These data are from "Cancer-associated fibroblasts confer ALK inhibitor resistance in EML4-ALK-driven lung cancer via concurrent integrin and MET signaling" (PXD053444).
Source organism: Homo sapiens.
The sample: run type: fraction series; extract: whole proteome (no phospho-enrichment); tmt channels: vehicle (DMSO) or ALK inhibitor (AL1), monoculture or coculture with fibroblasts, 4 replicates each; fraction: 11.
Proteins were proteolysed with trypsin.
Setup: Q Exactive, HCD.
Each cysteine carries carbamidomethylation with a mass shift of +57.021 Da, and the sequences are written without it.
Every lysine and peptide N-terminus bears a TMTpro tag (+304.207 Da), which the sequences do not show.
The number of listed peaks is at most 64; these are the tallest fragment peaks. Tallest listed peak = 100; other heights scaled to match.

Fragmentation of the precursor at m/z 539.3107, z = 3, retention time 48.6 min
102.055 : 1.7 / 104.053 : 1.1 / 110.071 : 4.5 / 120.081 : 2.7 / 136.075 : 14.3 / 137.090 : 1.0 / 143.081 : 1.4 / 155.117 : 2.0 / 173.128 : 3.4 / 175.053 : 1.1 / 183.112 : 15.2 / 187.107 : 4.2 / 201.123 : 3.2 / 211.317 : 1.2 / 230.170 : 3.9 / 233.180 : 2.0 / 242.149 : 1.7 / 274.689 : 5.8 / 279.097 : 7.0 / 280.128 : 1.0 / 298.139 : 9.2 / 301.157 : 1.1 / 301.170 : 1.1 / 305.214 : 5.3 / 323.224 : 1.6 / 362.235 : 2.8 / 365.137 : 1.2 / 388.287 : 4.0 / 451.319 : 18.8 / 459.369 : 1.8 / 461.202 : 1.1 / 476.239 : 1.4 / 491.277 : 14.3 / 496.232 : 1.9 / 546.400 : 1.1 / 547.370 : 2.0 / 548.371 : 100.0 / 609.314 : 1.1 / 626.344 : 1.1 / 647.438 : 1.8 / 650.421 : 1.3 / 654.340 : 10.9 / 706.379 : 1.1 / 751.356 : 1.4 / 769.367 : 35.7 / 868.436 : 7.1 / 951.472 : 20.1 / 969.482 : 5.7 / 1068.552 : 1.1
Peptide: GEYDVTVPK (prob. 99%)
Theoretical neutral mass: 1614.9114 Da | Share of listed intensity explained: 82% | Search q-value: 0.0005 | Protein match: Neuroblast differentiation-associated protein AHNAK (AHNAK, Q09666) | Taxon: Homo sapiens
Ions assigned: 102.06 (immonium E) | 136.08 (immonium Y) | 173.13 (internal VT-CO) | 183.11 (internal VT-H2O) | 201.12 (internal VT) | 274.69 (y2++) | 279.10 (internal YD) | 305.21 (intact tag) | 362.24 (b1) | 451.32 (y1) | 491.28 (b2) | 548.37 (y2) | 626.34 (a3) | 647.44 (y3) | 654.34 (b3) | 751.36 (b4-H2O) | 769.37 (b4) | 868.44 (b5) | 951.47 (b6-H2O) | 969.48 (b6) | 1068.55 (b7)